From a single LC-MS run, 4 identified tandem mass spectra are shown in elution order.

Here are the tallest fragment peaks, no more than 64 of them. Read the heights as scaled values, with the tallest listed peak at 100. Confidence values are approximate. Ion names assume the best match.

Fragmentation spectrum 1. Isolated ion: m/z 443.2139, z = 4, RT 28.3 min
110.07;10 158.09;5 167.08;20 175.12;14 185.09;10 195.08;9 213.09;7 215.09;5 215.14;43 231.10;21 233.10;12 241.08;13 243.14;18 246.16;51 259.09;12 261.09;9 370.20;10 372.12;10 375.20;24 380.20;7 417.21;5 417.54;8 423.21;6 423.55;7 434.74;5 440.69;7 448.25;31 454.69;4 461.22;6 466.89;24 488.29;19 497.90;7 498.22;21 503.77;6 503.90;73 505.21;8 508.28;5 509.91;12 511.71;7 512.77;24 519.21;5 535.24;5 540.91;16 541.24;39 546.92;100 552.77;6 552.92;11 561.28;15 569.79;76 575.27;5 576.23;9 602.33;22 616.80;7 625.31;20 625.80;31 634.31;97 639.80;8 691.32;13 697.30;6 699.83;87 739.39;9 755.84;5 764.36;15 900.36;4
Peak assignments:
175.12  y1 +R
246.16  y2 +A
375.20  y3 +E
488.29  y4 +L
602.33  y5 +N
739.39  y6 +H
370.20  y6++
448.25  y7++ +R
512.77  y8++ +E
569.79  y9++ +N
380.20  y9+++
634.31  y10++ +E
423.21  y10+++
699.83  y11++ +M
466.89  y11+++
764.36  y12++ +E
509.91  y12+++
552.92  y13+++ +E
243.14  b2 +IE
158.09  y1-NH3
503.77  y8-H2O++
561.28  y9-NH3++
625.31  y10-H2O++
625.80  y10-NH3++
691.32  y11-NH3++
755.84  y12-NH3++
215.14  a2
231.10  EE-CO internal
233.10  EM-CO internal
241.08  EE-H2O internal
259.09  EE internal
261.09  EM internal
110.07  H immonium
423.55  y10+++ isotope
Peptide call: IEEMENERHNLEAR
Estimated probability: 99%
Chemical formula: C71H116N24O27S
Error: +5.8 ppm
Matched intensity: 64%
Protein: Structural maintenance of chromosomes protein 5 (SMC5, Q8IY18)

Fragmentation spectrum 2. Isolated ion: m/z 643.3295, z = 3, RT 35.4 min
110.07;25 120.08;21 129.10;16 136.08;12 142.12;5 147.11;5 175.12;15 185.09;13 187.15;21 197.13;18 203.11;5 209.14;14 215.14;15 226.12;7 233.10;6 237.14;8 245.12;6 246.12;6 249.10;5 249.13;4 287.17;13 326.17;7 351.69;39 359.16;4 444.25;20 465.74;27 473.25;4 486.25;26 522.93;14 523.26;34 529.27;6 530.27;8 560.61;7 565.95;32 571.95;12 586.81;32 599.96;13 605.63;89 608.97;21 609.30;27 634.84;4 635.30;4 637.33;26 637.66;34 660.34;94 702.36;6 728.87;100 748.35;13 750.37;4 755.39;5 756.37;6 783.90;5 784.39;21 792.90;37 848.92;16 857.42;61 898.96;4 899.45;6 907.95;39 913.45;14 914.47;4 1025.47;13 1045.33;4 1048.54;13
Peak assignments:
175.12  y1 +R
287.17  y4++ +NRQ
702.36  y5 +E
351.69  y5++
465.74  y7++ +LD
530.27  y8++ +E
586.81  y9++ +I
660.34  y10++ +F
728.87  y11++ +H
792.90  y12++ +Q
857.42  y13++ +E
571.95  y13+++
907.95  y14++ +T
605.63  y14+++
215.14  b2 +LT
609.30  b5 +EQH
756.37  b6 +F
913.45  y7-NH3
783.90  y12-H2O++
784.39  y12-NH3++
197.13  b2-H2O
326.17  b3-H2O
187.15  a2
637.33  prec-H2O+++
637.66  prec-NH3+++
359.16  TEQ internal
110.07  H immonium
120.08  F immonium
Peptide call: LTEQHFIELDENRQR
Estimated probability: 99%
Chemical formula: C82H130N26O28
Error: +6.2 ppm
Matched intensity: 68%
Protein: Structural maintenance of chromosomes protein 5 (SMC5, Q8IY18)

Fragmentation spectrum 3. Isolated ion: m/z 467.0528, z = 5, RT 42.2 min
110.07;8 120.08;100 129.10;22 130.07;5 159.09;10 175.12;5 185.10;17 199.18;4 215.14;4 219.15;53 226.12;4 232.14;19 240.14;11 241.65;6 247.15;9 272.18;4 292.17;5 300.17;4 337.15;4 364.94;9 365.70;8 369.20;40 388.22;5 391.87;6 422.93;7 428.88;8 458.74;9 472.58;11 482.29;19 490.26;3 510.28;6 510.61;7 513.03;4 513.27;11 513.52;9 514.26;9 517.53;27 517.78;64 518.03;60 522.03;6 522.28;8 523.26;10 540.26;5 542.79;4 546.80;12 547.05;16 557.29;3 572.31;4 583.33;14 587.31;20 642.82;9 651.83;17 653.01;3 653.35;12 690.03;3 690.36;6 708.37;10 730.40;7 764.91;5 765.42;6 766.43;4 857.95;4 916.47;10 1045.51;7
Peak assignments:
175.12  y1 +R
232.14  y2 +G
369.20  y3 +H
185.10  y3++
482.29  y4 +L
241.65  y4++
583.33  y5 +T
292.17  y5++
730.40  y6 +F
365.70  y6++
916.47  y8 +GE
458.74  y8++
1045.51  y9 +E
523.26  y9++
587.31  y10++ +K
391.87  y10+++
651.83  y11++ +E
708.37  y12++ +I
472.58  y12+++
764.91  y13++ +L
510.28  y13+++
857.95  y14++ +W
572.31  y14+++
653.01  y16+++ +NK
247.15  b2 +FV
514.26  y9-H2O++
642.82  y11-H2O++
300.17  b5-H2O++
219.15  a2
215.14  TL internal
557.29  QNKW internal
110.07  H immonium
120.08  F immonium
159.09  W immonium
510.61  y13+++ isotope
765.42  y13++ isotope
Peptide call: FVQNKWLIEKEGEFTLHGR
Estimated probability: 99%
Chemical formula: C108H163N29O29
Error: +4.5 ppm
Matched intensity: 59%
Protein: Non-structural maintenance of chromosomes element 1 homolog (NSMCE1, Q8WV22)

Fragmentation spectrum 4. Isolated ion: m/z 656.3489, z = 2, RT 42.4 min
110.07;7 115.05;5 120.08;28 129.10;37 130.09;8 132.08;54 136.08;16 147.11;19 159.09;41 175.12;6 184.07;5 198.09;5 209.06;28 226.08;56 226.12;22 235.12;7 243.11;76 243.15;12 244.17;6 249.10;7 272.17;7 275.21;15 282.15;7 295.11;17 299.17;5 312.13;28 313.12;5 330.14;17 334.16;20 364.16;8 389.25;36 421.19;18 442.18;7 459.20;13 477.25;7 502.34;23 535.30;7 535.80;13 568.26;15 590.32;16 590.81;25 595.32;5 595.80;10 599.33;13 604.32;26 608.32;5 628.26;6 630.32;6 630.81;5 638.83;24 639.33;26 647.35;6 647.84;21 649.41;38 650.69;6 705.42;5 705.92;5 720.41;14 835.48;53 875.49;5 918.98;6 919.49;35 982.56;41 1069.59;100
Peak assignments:
147.11  y1 +K
275.21  y2 +K
389.25  y3 +N
502.34  y4 +I
649.41  y5 +F
835.48  y6 +W
982.56  y7 +F
1069.59  y8 +S
535.30  y8++
599.33  y9++ +Q
243.11  b2 +NQ
330.14  b3 +S
129.10  y1-H2O
130.09  y1-NH3
590.32  y9-H2O++
590.81  y9-NH3++
226.08  b2-NH3
312.13  b3-H2O
313.12  b3-NH3
459.20  b4-H2O
647.35  prec-H2O++
647.84  prec-NH3++
243.15  NK internal
334.16  FW internal
421.19  SFW internal
568.26  SFWF internal
120.08  F immonium
159.09  W immonium
Peptide call: NQSFWFINKK
Estimated probability: 99%
Chemical formula: C63H90N16O15
Error: +4.6 ppm
Matched intensity: 65%
Protein: Structural maintenance of chromosomes protein 5 (SMC5, Q8IY18)

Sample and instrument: Source organism: Homo sapiens. The protease here was trypsin. Fragmented using HCD.